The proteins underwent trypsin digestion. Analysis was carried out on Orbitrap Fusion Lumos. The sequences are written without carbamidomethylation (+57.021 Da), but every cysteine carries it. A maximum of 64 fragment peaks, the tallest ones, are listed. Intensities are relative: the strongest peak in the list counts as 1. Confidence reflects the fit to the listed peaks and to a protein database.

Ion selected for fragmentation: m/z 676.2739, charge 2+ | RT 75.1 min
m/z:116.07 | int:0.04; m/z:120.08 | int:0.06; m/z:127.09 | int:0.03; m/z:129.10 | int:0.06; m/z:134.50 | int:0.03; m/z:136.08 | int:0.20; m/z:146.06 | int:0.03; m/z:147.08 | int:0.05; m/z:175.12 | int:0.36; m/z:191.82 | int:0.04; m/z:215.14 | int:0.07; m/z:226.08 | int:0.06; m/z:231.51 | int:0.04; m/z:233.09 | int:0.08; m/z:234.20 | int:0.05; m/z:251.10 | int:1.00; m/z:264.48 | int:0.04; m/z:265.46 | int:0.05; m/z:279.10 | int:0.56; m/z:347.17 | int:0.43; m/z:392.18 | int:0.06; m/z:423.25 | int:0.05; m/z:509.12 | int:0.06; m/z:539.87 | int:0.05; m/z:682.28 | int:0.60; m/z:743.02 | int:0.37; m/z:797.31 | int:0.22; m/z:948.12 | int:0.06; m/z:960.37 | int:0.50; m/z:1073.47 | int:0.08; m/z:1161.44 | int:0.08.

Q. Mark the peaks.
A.
y1 +R 175.12
y3 +GD 347.17
y6 +GYD 682.28
y7 +D 797.31
y8 +Y 960.37
y9 +I 1073.47
b2 +DY 279.10
b3 +I 392.18
a2 251.10
Y immonium 136.08

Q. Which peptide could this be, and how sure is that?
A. DYIYDGYDGDR 99%

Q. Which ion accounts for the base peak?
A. What appears at m/z 251.10 is a2, namely the first 2 residues (DY), charge 1+, minus CO.